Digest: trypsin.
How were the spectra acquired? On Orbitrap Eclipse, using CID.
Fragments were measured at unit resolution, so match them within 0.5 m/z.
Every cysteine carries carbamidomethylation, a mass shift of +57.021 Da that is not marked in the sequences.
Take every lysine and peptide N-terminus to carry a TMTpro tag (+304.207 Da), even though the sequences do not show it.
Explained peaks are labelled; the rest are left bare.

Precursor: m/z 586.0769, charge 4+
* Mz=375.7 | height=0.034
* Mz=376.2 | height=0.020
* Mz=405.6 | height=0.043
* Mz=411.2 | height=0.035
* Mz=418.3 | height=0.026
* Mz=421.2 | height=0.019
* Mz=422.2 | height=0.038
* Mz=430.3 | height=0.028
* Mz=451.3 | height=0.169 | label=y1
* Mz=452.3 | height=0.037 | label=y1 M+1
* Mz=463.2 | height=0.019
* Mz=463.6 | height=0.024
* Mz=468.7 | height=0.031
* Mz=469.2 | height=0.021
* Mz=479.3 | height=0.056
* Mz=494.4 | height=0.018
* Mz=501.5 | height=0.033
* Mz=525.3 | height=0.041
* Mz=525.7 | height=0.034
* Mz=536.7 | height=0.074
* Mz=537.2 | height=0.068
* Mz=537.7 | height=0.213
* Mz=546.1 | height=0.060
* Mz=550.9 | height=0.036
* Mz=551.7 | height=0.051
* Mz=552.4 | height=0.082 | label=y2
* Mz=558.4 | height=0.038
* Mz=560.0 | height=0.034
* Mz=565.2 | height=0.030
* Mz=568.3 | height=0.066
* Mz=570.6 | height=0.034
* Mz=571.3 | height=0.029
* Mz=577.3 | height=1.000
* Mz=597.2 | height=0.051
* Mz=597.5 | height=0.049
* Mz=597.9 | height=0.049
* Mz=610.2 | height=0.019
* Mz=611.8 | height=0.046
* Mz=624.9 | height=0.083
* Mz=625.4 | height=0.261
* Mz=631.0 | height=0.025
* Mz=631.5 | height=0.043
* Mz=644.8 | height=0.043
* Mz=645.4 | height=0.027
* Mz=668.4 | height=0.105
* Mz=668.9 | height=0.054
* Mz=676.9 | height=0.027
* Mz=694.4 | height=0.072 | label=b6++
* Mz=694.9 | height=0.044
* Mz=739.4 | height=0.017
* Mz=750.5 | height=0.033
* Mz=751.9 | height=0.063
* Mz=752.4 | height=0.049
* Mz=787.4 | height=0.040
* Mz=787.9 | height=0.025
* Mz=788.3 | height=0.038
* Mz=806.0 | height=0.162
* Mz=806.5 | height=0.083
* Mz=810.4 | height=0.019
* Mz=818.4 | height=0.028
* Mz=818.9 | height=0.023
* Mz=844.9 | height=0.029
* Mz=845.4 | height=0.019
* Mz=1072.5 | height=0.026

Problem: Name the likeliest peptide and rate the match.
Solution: SYKDWVDADTTK
Conf.: 0.99